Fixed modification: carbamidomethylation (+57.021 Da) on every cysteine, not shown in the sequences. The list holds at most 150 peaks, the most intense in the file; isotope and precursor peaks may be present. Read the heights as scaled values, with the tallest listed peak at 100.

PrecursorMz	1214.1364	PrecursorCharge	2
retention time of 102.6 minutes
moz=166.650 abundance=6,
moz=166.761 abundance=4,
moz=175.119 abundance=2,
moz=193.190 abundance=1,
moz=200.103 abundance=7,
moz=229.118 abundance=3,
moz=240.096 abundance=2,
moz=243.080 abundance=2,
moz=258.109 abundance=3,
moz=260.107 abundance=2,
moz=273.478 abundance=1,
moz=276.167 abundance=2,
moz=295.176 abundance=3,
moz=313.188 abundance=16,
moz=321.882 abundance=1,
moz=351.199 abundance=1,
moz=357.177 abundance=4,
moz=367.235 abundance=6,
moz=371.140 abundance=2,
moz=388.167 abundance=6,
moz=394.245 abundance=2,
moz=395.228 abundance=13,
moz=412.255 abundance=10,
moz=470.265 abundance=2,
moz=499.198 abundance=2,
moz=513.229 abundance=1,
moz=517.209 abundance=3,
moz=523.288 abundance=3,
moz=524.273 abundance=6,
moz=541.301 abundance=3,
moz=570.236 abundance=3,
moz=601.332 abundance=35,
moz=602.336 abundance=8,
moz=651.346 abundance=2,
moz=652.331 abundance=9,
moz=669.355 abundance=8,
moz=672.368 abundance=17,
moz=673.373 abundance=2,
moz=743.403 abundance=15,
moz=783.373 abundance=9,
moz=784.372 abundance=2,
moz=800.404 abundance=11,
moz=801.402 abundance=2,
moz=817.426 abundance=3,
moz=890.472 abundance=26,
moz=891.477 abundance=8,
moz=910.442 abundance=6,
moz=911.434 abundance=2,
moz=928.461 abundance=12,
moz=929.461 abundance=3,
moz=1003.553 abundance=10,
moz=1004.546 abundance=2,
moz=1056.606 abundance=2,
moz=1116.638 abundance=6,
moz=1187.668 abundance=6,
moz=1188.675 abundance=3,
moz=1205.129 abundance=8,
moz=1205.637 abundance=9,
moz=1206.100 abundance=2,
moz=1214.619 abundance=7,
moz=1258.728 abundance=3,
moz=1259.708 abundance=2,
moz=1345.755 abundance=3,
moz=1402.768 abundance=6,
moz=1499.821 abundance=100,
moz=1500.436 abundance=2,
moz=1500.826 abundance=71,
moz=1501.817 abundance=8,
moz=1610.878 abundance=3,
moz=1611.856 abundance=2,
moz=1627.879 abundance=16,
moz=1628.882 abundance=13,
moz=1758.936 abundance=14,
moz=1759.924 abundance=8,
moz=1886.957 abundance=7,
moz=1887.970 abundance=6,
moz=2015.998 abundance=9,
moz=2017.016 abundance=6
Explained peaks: 175.12 = y(1) +R, 276.17 = y(2) +T, 601.33 = y(5) +PEV, 672.37 = y(6) +A, 743.40 = y(7) +A, 890.47 = y(8) +F, 1003.55 = y(9) +I, 1116.64 = y(10) +L, 1187.67 = y(11) +A, 1258.73 = y(12) +A, 1345.76 = y(13) +S, 1402.77 = y(14) +G, 1499.82 = y(15) +P, 1627.88 = y(16) +Q, 1758.94 = y(17) +M, 1886.96 = y(18) +Q, 2016.00 = y(19) +E, 200.10 = b(2) +QA, 313.19 = b(3) +L, 412.26 = b(4) +V, 541.30 = b(5) +E, 669.36 = b(6) +Q, 800.40 = b(7) +M, 928.46 = b(8) +Q, 1610.88 = y(16)-NH3, 295.18 = b(3)-H2O, 394.25 = b(4)-H2O, 395.23 = b(4)-NH3, 523.29 = b(5)-H2O, 524.27 = b(5)-NH3, 651.35 = b(6)-H2O, 652.33 = b(6)-NH3, 783.37 = b(7)-NH3, 910.44 = b(8)-H2O, 911.43 = b(8)-NH3, 1205.13 = precursor-H2O++, 229.12 = VE internal, 240.10 = EQ-H2O internal, 258.11 = EQ internal, 260.11 = QM internal, 357.18 = VEQ internal, 388.17 = QMQ internal, 517.21 = EQMQ internal, 602.34 = y(5) iso1, 673.37 = y(6) iso1, 784.37 = b(7)-NH3 iso1, 801.40 = b(7) iso1, 891.48 = y(8) iso1, 929.46 = b(8) iso1, 1188.68 = y(11) iso1, 1205.64 = precursor-H2O++ iso1, 1500.83 = y(15) iso1, 1501.82 = y(15) iso2, 1628.88 = y(16) iso1, 1887.97 = y(18) iso1, 2017.02 = y(19) iso1
Peptide: QALVEQMQPGSAALIFAAPEVTR
Confidence: high
Lower-ranked matches: none found
Formula: C107H175N29O33S; Mass error: -1.9 ppm; Share of listed intensity explained: 90%; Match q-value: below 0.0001; Organism: Escherichia coli; Order not fixed by the main ion series: Q1-A2, P19-V21

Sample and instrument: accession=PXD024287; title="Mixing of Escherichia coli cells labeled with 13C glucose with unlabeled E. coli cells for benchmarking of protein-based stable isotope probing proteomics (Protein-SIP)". The sample originates from Escherichia coli. The sample: strain: K-12; material: cell pellet; medium: M9 minimal medium with glucose. Digestion: trypsin. Instrument: Q Exactive Plus, HCD.